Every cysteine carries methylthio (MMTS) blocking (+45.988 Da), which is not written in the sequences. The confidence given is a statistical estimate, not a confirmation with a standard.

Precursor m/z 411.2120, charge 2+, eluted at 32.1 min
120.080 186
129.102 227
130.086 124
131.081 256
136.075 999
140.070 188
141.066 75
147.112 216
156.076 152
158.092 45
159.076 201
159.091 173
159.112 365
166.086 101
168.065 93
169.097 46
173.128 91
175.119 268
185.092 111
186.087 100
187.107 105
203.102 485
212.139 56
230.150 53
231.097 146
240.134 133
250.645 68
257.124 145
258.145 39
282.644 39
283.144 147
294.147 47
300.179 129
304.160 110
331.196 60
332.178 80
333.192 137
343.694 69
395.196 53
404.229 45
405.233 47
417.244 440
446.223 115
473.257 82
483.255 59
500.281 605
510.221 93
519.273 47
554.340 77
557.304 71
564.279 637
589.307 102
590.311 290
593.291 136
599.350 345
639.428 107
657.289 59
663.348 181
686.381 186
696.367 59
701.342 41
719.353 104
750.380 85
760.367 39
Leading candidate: ASVM[Oxidation]LER - 99%
Formula: C33H60N10O12S | Mass error: -2.2 ppm | Intensity explained: 39% | Precursor neutral mass: 820.409 Da
Marked peaks: 131.081: a2 | 141.066: b2-H2O | 158.092: y1-NH3 | 159.076: b2 | 175.119: y1 | 230.150: a3 | 240.134: b3-H2O | 250.645: y4-CH4SO^2 | 258.145: b3 | 282.644: y4^2 | 300.179: y5-CH4SO^2 | 304.160: y2 | 332.178: y5^2 | 417.244: y3 | 500.281: y4-CH4SO | 564.279: y4 | 599.350: y5-CH4SO | 663.348: y5 | 686.381: y6-CH4SO | 750.380: y6

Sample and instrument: The origin of the sample is Marchantia polymorpha. Enzyme used for proteolysis: trypsin. Instrument: Orbitrap Exploris 480, HCD.